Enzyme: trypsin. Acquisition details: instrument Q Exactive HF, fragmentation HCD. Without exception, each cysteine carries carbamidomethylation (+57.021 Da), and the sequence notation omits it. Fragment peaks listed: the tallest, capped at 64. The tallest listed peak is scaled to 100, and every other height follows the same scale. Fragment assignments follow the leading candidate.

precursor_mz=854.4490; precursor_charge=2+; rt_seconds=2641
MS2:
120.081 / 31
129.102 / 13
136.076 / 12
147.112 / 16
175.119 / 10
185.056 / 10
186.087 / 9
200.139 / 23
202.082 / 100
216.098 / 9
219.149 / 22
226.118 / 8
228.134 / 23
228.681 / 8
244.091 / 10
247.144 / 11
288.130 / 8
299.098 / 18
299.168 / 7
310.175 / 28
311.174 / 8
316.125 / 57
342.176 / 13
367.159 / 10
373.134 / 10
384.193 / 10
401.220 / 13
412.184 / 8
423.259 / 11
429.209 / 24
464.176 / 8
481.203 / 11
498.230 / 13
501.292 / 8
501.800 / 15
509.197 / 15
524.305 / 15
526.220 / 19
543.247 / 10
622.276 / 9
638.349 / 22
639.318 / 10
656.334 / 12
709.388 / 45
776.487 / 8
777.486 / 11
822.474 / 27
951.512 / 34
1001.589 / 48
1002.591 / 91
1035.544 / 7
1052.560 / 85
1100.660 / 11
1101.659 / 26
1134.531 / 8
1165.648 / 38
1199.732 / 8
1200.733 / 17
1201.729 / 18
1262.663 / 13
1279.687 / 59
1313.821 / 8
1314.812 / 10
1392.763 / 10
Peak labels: y1 (147.112), y2 (310.175), y3 (423.259), y4 (524.305), y5 (638.349), y6 (709.388), y7 (822.474), y8 (951.512), y9 (1052.560), y10 (1165.648), y11 (1279.687), y12 (1392.763), b2 (202.082), b3 (316.125), b4 (429.209), b5 (543.247), b6 (656.334), y1-H2O (129.102), y11-NH3 (1262.663), b2-NH3 (185.056), b3-NH3 (299.098), b4-NH3 (412.184), b5-NH3 (526.220), a3 (288.130), AN internal (186.087), NL-CO internal (200.139), NT internal (216.098), NL internal (228.134), IAN internal (299.168), NNL internal (342.176), Imm-Y (136.076)
Suggested sequence: SNNLNLTEIANTLYK
Reliability: high, 99%
PTMs: none
Elemental formula: C74H122N20O26
Precursor error: -0.3 ppm
Explained intensity: 60%
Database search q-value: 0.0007
Observed mass: 1706.883 Da